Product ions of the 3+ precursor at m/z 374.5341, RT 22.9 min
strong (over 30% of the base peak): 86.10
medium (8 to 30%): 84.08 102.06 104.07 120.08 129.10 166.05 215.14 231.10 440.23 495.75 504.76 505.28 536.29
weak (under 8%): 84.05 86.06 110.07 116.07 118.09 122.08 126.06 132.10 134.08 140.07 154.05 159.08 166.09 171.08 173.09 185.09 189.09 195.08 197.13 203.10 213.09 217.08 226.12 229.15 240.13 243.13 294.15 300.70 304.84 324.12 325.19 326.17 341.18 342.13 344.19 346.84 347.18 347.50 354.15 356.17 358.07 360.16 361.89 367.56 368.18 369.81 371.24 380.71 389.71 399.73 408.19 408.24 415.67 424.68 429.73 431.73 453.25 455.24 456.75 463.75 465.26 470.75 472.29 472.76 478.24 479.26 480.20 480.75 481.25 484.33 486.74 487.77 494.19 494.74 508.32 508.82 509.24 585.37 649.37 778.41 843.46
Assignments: y1 (166.05) | y2 (294.15) | y3 (408.19) | y4 (536.29) | y5 (649.37) | y5^2 (325.19) | y6 (778.41) | y6^2 (389.71) | y7^2 (440.23) | y8^2 (504.76) | b2 (243.13) | y4-CH4SO (472.29) | y5-CH4SO (585.37) | y6-H2O^2 (380.71) | y7-CH4SO^2 (408.24) | y8-CH4SO^2 (472.76) | y8-H2O^2 (495.75) | b3-H2O (326.17) | a2 (215.14) | ET-CO internal (203.10) | ET-H2O internal (213.09) | ET internal (231.10) | KNK internal (371.24) | IKNK internal (484.33) | E-H2O immonium (84.05) | K-NH3 immonium (84.08) | L/I immonium (86.10) | E immonium (102.06)
Peptide call: IETEIKNKM(+15.99) 98%
Mods: oxidation on M9; Formula: C47H84N12O17S; Calculated mass: 1120.5798 Da; Mass error: +0.6 ppm; Measured neutral mass: 1120.580 Da; Order not fixed by the main ion series: none

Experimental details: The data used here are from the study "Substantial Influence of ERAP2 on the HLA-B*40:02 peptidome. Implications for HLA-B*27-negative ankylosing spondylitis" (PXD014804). Sample from Homo sapiens. Conditions of this sample: strain: HMy2.C1R transfected with HLA-B*40:02; material: B lymphoblastoid cells; extract: HLA class I-bound peptides (W6/32 immunoaffinity, acid elution). No protease step here; the peptides were measured undigested. Fragment spectra were generated by HCD and measured on Q Exactive.